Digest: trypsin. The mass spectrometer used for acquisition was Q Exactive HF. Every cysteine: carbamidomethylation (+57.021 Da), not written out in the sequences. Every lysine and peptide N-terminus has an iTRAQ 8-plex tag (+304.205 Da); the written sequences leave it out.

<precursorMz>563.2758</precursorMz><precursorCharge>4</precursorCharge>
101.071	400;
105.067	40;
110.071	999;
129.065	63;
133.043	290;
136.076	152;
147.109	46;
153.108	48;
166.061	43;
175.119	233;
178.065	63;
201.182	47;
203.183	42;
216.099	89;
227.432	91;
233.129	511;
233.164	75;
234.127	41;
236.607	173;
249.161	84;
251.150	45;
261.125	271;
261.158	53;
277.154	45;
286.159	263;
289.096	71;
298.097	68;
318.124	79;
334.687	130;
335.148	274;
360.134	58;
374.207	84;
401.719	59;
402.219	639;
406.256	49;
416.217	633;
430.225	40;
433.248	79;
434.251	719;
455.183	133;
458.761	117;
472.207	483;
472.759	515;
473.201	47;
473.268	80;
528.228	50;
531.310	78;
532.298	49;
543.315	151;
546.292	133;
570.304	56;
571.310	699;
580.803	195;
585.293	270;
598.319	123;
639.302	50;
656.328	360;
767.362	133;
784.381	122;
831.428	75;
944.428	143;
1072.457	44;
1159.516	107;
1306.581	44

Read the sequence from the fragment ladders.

Precursor m/z 563.2758 at 4+ works out to 2249.074 Da neutral mass.

Beginning at water plus a proton (19.018), read the y ions from the C-terminus:
y1 175.119: +156.101 = R
y2 335.148: +160.029 = C(+57.02)
y3 472.207: +137.059 = H
y4 585.293: +113.086 = L/I
y5 656.328: +71.035 = A
y6 784.381: +128.053 = Q
y7 944.428: +160.047 = C(+57.02)
y9 1159.516: +215.088 = a gap that may be N + T, or Q + S (this step gives no order)
y10 1306.581: +147.065 = F
From the last y ion to the intact peptide (MH+): 943.50 = an open gap

We read the b series from the N-terminus, starting from a proton (1.007):
b1 434.251: +433.244 = E with the terminal +304.21
b2 571.310: +137.059 = H
b4 831.428: +260.118 = a gap that may be L/I + M(+15.99), or P + Y (this step gives no order)

b 831.428 plus y 1306.581 differs from the neutral mass plus two protons by 113.08 = L/I

That gives EH[260.118 Da]LF[215.088 Da]CQALHCR; these steps do not settle the rest. Mass does not tell L from I, so L stands for either.

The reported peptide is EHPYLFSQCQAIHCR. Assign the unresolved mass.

PY accounts for the 260.118 gap (calc. 260.116).
SQ accounts for the 215.088 gap (calc. 215.091).
Whole peptide: calculated 2249.078 Da, measured 2249.074.

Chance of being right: 99%
Annotated peaks: {"imm. Q": 101.071, "imm. H": 110.071, "imm. C(cam)": 133.043, "imm. Y": 136.076, "y1": 175.119, "internal SQ": 216.099, "internal LF-CO": 233.164, "y3++": 236.607, "internal IH": 251.150, "internal LF": 261.158, "b2-H2O++": 277.154, "b2++": 286.159, "internal QC": 289.096, "internal HC": 298.097, "y2-NH3": 318.124, "b3++": 334.687, "y2": 335.148, "internal CQA": 360.134, "internal PYL": 374.207, "a1": 406.256, "b4++": 416.217, "b1": 434.251, "y3-NH3": 455.183, "y3": 472.207, "b5++": 472.759, "y8-NH3++": 528.228, "a2": 543.315, "b6++": 546.292, "b2": 571.310, "b7-H2O++": 580.803, "y4": 585.293, "y5-NH3": 639.302, "y5": 656.328, "y6-NH3": 767.362, "y6": 784.381, "b4": 831.428, "y7": 944.428, "y8": 1072.457, "y9": 1159.516, "y10": 1306.581}